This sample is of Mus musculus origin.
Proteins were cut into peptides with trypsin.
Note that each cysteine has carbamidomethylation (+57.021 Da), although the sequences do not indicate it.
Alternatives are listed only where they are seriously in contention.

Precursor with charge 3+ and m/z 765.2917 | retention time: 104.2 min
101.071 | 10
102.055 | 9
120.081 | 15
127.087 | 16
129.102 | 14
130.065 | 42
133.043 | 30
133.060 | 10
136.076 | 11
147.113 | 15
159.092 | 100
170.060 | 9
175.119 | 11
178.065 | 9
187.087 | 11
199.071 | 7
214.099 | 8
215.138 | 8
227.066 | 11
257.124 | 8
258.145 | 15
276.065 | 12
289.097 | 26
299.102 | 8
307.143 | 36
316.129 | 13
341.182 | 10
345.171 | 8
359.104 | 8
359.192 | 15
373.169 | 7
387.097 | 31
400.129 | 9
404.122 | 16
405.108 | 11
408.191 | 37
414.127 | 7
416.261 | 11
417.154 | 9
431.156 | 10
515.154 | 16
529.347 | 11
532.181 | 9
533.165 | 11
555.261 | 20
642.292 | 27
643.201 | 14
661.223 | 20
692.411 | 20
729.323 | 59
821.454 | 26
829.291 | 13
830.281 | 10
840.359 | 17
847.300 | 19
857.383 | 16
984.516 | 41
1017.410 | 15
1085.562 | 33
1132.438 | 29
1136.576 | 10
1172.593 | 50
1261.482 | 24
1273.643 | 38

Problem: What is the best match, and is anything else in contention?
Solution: EDCQQWWEDCQSSFTCK - 99%

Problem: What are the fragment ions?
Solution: 159.092 imm. W; 729.323 y6; 408.191 y3; 307.143 y2; 387.097 b3-H2O; 133.043 imm. C(cam); 1132.438 y9; 642.292 y5; 289.097 int. CQ; 1261.482 y10; 555.261 y4; 661.223 b5; 847.300 b6; 840.359 y7-NH3; 404.122 int. DCQ; 857.383 y7; 515.154 b4-H2O; 1017.410 y8; 147.113 y1; 120.081 imm. F; 129.102 y1-H2O; 316.129 int. WE; 829.291 b6-H2O; 276.065 int. DC; 405.108 b3; 227.066 b2-H2O; 533.165 b4; 830.281 b6-NH3; 431.156 int. WED; 101.071 imm. Q; 417.154 int. CQQ; 102.055 a1; 532.181 int. DCQQ; 345.171 int. WW-CO; 257.124 int. QQ; 373.169 int. WW
Probably mixed in: SGITSTYEYLQLR, 2+, precursor 765.89. Ions: 175.119 y1; 258.145 b3; 359.192 b4; 416.261 y3; 529.347 y4; 692.411 y5; 821.454 y6; 984.516 y7; 1085.562 y8; 1172.593 y9; 1273.643 y10